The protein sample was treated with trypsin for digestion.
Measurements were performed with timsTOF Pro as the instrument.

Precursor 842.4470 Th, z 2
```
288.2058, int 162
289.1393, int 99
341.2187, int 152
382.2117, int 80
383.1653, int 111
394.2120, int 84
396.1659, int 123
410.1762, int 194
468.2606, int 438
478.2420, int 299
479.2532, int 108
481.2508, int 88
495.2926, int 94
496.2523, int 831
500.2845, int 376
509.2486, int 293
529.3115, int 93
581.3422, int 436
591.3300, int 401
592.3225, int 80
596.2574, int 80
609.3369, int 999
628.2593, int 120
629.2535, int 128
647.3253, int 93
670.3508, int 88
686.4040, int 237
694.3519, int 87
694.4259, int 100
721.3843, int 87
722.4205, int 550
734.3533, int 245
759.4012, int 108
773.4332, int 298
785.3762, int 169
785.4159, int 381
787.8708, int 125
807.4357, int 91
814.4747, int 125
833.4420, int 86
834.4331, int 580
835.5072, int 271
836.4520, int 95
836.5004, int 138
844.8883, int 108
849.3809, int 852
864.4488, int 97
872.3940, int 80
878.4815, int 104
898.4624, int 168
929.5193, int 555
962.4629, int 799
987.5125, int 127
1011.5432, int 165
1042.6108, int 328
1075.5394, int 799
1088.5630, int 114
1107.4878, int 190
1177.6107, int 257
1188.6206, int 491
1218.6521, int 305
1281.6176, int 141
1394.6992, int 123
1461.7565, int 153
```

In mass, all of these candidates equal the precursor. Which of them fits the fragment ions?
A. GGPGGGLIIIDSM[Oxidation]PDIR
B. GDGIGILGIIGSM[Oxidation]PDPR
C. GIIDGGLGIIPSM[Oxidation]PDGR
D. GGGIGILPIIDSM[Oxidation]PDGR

GGPGGGLIIIDSM[Oxidation]PDIR (A). Matched b and y ions stand at 14 for A, 0 for B, 0 for C and 1 for D.

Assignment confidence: 99%
Ions assigned:
m/z 288.2058: y2
m/z 500.2845: y4
m/z 647.3253: y5
m/z 734.3533: y6
m/z 849.3809: y7
m/z 962.4629: y8
m/z 1075.5394: y9
m/z 1188.6206: y10
m/z 785.4159: y15²⁺
m/z 383.1653: b6
m/z 496.2523: b7
m/z 609.3369: b8
m/z 722.4205: b9
m/z 835.5072: b10
m/z 670.3508: y6-CH4SO
m/z 785.3762: y7-CH4SO
m/z 898.4624: y8-CH4SO
m/z 1011.5432: y9-CH4SO
m/z 478.2420: b7-H2O
m/z 591.3300: b8-H2O
m/z 468.2606: a7
m/z 581.3422: a8
m/z 694.4259: a9
m/z 833.4420: parent-H2O²⁺
m/z 341.2187: internal-GGLI
m/z 382.2117: internal-PGGGL
m/z 495.2926: internal-PGGGLI
Likely interfering peptide: M[Oxidation]VYWTDITEPSIGR (2+), giving b3 410.1762, y5 529.3115, b4 596.2574, y7 759.4012, y9 987.5125, y10 1088.5630